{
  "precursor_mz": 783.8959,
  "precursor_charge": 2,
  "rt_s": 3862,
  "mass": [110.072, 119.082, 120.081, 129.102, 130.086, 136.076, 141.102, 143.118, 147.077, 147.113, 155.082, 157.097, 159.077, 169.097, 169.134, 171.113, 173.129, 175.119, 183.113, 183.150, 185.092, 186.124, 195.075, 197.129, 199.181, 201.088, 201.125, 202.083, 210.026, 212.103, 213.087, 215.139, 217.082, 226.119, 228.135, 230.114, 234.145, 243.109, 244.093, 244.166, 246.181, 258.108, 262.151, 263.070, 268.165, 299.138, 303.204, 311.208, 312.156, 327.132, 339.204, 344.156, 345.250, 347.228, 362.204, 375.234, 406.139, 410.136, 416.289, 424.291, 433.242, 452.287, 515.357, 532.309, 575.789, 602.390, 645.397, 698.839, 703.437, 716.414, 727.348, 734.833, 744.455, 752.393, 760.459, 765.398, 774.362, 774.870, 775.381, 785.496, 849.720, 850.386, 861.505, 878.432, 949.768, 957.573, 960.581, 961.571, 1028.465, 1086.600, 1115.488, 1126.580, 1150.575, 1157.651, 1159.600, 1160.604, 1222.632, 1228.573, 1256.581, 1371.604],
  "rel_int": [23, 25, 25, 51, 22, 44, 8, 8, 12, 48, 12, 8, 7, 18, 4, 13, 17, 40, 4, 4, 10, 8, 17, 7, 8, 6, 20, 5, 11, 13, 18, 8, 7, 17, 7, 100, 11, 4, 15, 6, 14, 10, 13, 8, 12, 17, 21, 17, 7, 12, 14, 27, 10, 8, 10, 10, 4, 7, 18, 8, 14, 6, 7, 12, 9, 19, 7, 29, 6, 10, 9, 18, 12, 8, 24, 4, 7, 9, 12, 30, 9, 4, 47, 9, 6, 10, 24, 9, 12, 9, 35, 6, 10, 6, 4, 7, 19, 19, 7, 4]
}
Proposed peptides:
1. FDM[+15.9949]AENVVIVASQK (prob. 90%)
Modified residues: oxidation on M3
Chemical formula: C68H111N17O23S
Calculated monoisotopic mass: 1565.7759 Da
Precursor mass error: +0.8 ppm
Bond coverage: 8 of 13
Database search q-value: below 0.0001
Protein: E3 ubiquitin-protein ligase HUWE1 (HUWE1, Q7Z6Z7)
Residues: 3684-3697
Taxon: Homo sapiens
Order not fixed by the main ion series: F1-M3, A4-E5, N6-V7, S12-Q13
Explained peaks: 120.081 immonium F, 129.102 y1-H2O, 130.086 y1-NH3, 147.113 y1, 362.204 y3, 410.136 b3, 433.242 y4, 532.309 y5, 645.397 y6, 744.455 y7, 775.381 p-NH3 2+, 957.573 y9, 1157.651 y11

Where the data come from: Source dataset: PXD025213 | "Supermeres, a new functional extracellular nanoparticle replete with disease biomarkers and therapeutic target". In terms of species, the sample is from Homo sapiens. Digest: trypsin. The instrument in this experiment was Q Exactive Plus; ions were fragmented by HCD.